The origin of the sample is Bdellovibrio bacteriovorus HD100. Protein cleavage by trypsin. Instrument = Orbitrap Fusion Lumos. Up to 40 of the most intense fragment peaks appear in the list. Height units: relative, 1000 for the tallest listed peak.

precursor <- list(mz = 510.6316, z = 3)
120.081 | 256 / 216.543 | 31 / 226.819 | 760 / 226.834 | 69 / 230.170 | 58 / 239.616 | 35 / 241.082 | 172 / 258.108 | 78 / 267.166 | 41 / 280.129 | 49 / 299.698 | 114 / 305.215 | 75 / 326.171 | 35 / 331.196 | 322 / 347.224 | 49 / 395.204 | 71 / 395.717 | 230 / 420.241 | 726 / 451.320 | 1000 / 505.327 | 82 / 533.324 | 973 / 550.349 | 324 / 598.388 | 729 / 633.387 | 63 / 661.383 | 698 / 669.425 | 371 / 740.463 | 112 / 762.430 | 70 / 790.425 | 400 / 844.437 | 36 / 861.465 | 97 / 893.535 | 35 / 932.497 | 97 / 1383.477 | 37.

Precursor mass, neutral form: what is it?
Neutral mass: 1528.873 Da; formula: (m/z − 1.00728) × 3.

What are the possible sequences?
(tmtpro)-DIQEAAFK(tmtpro)
Estimated confidence: firm

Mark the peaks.
immonium F = 120.081, internal QE = 258.108, y2++ = 299.698, tag ion = 305.215, b1 = 420.241, y1 = 451.320, a2 = 505.327, b2 = 533.324, y2 = 598.388, a3 = 633.387, b3 = 661.383, y3 = 669.425, y4 = 740.463, a4 = 762.430, b4 = 790.425, b5-NH3 = 844.437, b5 = 861.465, b6 = 932.497

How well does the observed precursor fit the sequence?
The calculated value is m/z 510.6322, and the resulting error is -1.1 ppm.

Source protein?
Penicillin-binding protein (Bd2460, Q6MKD9), residues 265 to 272.